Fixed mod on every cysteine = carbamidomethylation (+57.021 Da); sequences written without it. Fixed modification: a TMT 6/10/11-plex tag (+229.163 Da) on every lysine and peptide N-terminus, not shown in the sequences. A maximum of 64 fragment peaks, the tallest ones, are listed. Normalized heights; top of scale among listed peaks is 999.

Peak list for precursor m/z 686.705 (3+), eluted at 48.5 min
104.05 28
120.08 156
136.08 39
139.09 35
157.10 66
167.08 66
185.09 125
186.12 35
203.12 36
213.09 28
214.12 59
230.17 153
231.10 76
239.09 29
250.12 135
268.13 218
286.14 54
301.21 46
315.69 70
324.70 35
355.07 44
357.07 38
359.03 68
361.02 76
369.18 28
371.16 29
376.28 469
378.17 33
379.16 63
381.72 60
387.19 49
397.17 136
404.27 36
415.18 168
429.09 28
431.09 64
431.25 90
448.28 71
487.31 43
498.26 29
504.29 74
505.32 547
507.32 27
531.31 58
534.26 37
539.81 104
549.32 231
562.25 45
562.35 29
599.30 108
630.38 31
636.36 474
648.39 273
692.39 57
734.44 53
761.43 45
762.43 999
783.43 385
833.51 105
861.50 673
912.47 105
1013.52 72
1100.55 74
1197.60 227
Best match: AFTVNVPSTEFMEK
Reliability: high
Other possibilities: none found
Modifications: only the fixed ones | Theoretical neutral mass: 2057.0909 Da | Matched intensity: 80% | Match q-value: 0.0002 | From protein: Flavin reductase family protein (DQK91_03870, A0A6P1ZL31) | Precursor neutral mass: 2057.093 Da | Residues whose order the peaks leave open: none
Assignments: 104.05 -> M immonium, 120.08 -> F immonium, 157.10 -> int PS-CO, 167.08 -> int PS-H2O, 185.09 -> int PS, 186.12 -> int VN-CO, 213.09 -> int TE-H2O, 214.12 -> int VN, 230.17 -> tag ion, 231.10 -> int TE, 268.13 -> int PST-H2O, 286.14 -> int PST, 301.21 -> b1, 376.28 -> y1, 378.17 -> int TEF, 415.18 -> int PSTE, 448.28 -> b2, 487.31 -> y2-H2O, 498.26 -> y6-H2O++, 505.32 -> y2, 531.31 -> b3-H2O, 549.32 -> b3, 562.25 -> int PSTEF, 599.30 -> y8++, 630.38 -> b4-H2O, 636.36 -> y3, 648.39 -> b4, 734.44 -> a5, 762.43 -> b5, 783.43 -> y4, 833.51 -> a6, 861.50 -> b6, 912.47 -> y5, 1013.52 -> y6, 1100.55 -> y7, 1197.60 -> y8

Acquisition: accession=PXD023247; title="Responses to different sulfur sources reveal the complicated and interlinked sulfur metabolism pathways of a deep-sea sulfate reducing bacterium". Derived from Oceanidesulfovibrio marinus. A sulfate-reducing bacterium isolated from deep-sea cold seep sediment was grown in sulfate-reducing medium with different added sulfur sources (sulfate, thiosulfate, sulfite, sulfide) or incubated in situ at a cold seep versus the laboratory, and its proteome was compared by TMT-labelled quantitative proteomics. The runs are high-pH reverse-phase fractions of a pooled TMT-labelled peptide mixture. The sample: run type: fraction series; strain: CS1; material: cells. The proteins had been digested by trypsin. The instrument in this experiment was Q Exactive Plus; ions were fragmented by HCD.